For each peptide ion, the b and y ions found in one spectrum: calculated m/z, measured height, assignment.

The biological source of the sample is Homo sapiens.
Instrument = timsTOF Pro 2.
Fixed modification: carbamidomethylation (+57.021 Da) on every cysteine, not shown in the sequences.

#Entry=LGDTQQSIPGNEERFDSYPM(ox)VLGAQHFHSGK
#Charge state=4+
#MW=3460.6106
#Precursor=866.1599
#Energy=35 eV
     Peak       m/e  Int. (%) annotation
        1  286.1397        12        b3
        2  484.7385        35      y9^2
        3  515.2460        34        b5
        4  541.2805        63     y10^2
        5  575.2936        86        y5
        6  643.3046        74        b6
        7  712.3525        37        y6
        8  712.8588       100     y13^2
        9  730.3366        38        b7
       10  837.9065        43     y15^2
       11  843.4207        50        b8
       12  911.4482        50        y8
       13  940.4734        52        b9
       14  968.4697        45        y9
       15 1019.4611        29     b18^2
       16 1081.5537         7       y10
       17 1111.5260        58     y19^2
       18 1141.5051        34     b20^2
       19 1191.0393        36     b21^2
       20 1310.1058        25     y23^2
       21 1311.6107        45     b24^2
$$$$

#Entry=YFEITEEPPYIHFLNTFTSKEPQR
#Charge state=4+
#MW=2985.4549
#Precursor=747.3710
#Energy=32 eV
     Peak       m/e  Int. (%) annotation
        1  311.1390        48        b2
        2  400.2303        41        y3
        3  423.2274        76      y7^2
        4  440.1816       100        b3
        5  529.2729        42        y4
        6  553.2657        25        b4
        7  604.3069        53     y10^2
        8  657.3679        18        y5
        9  744.3999        31        y6
       10  783.3560        17        b6
       11  802.9126        87     y13^2
       12  845.4476        11        y7
       13  859.4547        36     y14^2
       14  912.3986        29        b7
       15  989.5127        53     y16^2
       16  992.5160        33        y8
       17 1038.0391        46     y17^2
       18 1093.5636        35        y9
       19 1167.0817        25     y19^2
       20 1207.6066         5       y10
       21 1217.6055        35     y20^2
       22 1274.1476        27     y21^2
$$$$

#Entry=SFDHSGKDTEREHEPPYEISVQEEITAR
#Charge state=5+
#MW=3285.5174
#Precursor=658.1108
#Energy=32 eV
     Peak       m/e  Int. (%) annotation
        1  246.1561        10        y2
        2  347.2037        64        y3
        3  460.2878        85        y4
        4  473.2536        66      y8^2
        5  488.2120        54      b9^2
        6  589.3304        39        y5
        7  718.3730        69        y6
        8  719.3646        17     y12^2
        9  759.3420        29        b7
       10  763.8346        60     b13^2
       11  816.4174        48     y14^2
       12  828.3558        54     b14^2
       13  846.4316        79        y7
       14  874.3690        74        b8
       15  876.8823        64     b15^2
       16  925.4086        55     b16^2
       17  945.5000        38        y8
       18 1006.9403        87     b17^2
       19 1032.5320         9        y9
       20 1071.4615        60     b18^2
       21 1128.0037       100     b19^2
       22 1655.7045        44       b14
$$$$